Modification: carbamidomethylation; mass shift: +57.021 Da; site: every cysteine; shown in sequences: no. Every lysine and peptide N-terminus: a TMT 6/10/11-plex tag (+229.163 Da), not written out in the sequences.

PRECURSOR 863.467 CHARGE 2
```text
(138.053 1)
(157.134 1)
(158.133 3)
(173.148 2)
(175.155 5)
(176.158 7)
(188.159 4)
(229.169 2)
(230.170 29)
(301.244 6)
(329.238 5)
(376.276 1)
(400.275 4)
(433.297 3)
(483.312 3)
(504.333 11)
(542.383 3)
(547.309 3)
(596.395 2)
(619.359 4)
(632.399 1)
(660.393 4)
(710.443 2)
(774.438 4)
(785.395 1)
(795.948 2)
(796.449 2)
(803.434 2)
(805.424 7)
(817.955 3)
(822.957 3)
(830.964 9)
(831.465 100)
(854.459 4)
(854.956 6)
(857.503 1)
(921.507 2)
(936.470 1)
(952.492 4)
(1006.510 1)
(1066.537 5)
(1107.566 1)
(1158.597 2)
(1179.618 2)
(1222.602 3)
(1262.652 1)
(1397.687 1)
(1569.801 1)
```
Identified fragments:
y(1): 376.276
y(2): 433.297
y(3): 504.333
y(4): 619.359
y(6): 805.424
y(7): 952.492
y(8): 1066.537
y(9): 1179.618
y(11): 1397.687
b(1): 329.238
b(2): 400.275
b(3): 547.309
b(4): 660.393
b(5): 774.438
b(6): 921.507
b(8): 1107.566
b(9): 1222.602
y(10)-CH4SO: 1262.652
b(3)-CH4SO: 483.312
b(4)-CH4SO: 596.395
b(5)-CH4SO: 710.443
b(6)-CH4SO: 857.503
b(9)-CH4SO: 1158.597
a(1): 301.244
a(4): 632.399
precursor-CH4SO++: 831.465
precursor-H2O++: 854.459
precursor-NH3++: 854.956
intact tag: 230.170
Best match: VAM[Oxidation]INFGEDAGK
P(correct): 99%
Chemical formula: C70[13C]8H126N16[15N]2O23S
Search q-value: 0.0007
Order not shown by the fragments: G7-E8

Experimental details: Conditions of this sample: organism: Haematococcus pluvialis; material: extracellular vesicles from culture medium; treatment: high light (350 µmol/m2/s) and sodium acetate (45 mM) stress; extract: exosome protein extraction kit, tryptic peptides; method: TMT labelling, HPLC fractionation, LC-MS/MS. The protease here was trypsin.